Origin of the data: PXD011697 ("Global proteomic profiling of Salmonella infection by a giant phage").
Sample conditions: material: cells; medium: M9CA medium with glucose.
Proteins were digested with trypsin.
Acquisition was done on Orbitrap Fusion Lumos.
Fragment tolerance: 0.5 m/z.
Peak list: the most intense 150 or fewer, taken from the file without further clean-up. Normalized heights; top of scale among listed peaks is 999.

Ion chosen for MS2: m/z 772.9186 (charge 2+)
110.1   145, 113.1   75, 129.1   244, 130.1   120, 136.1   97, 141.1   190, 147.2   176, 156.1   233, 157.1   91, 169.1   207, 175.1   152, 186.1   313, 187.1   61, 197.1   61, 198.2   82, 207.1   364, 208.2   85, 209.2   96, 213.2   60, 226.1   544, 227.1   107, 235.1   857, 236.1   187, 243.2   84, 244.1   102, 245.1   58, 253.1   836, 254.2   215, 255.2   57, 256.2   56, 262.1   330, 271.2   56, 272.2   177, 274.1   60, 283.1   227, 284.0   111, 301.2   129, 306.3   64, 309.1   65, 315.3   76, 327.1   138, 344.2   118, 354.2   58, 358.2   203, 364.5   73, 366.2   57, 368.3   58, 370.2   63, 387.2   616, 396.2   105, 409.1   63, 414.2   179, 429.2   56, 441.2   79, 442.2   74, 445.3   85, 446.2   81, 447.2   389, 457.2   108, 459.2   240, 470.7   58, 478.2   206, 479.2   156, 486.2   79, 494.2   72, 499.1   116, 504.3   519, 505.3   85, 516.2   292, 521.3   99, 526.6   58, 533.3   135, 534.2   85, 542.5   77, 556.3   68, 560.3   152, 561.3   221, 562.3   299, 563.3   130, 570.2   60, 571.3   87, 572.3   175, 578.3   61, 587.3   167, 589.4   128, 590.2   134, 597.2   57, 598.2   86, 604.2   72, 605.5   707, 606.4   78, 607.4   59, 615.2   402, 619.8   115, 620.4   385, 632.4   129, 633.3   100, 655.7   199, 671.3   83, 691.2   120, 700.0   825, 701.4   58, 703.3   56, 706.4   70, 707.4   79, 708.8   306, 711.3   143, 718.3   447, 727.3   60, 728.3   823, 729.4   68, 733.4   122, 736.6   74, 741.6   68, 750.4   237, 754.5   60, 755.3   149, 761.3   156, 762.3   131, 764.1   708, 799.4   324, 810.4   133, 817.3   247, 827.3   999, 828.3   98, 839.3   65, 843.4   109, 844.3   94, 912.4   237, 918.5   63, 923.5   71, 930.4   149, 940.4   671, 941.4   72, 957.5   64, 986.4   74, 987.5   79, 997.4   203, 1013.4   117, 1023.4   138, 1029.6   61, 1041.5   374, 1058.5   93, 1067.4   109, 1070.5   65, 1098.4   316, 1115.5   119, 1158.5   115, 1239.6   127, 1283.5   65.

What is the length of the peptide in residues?
It contains 13 residues.

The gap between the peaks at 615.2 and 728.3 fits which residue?
Gap: 113.1 | Match: leucine or isoleucine (L/I) | Residue mass: 113.1

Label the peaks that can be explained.
y1 +K 147.2
y2 +D 262.1
y3 +K[Carbamidomethyl] 447.2
y4 +G 504.3
y5 +T 605.5
y6 +L 718.3
y7 +V 817.3
y7^2 409.1
y8 +I 930.4
y9 +V 1029.6
y10 +E 1158.5
b2 +RD 272.2
b3 +D 387.2
b4 +E 516.2
b5 +V 615.2
b6 +I 728.3
b7 +V 827.3
b8 +L 940.4
b9 +T 1041.5
b10 +G 1098.4
b11 +K[Carbamidomethyl] 1283.5
b12^2 +D 700.0
y3-18 429.2
y4-18 486.2
y6-17 701.4
b3-17 370.2
b4-17 499.1
b5-18 597.2
b5-17 598.2
b6-17 711.3
b7-17 810.4
b8-17 923.5
b9-18 1023.4
a10 1070.5
a1 or y1-18 129.1
a2 or y2-18 244.1
y5-18 or a5 587.3
p-18^2 764.1
y4+i 505.3
y5+i 606.4
b6+i 729.4
b7+i 828.3
b8+i 941.4

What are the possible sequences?
RDDEVIVLTGK[Carbamidomethyl]DK - 90%

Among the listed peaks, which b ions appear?
b2, b3, b4, b5, b6, b7, b8, b9, b10, b11 and b12.

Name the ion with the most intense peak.
At m/z 827.3 the ion is b7, which denotes the first 7 residues (RDDEVIV), charge 1+.

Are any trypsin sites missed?
missed=1; after R1.

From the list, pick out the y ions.
y1, y2, y3, y4, y5, y6, y7, y8, y9 and y10.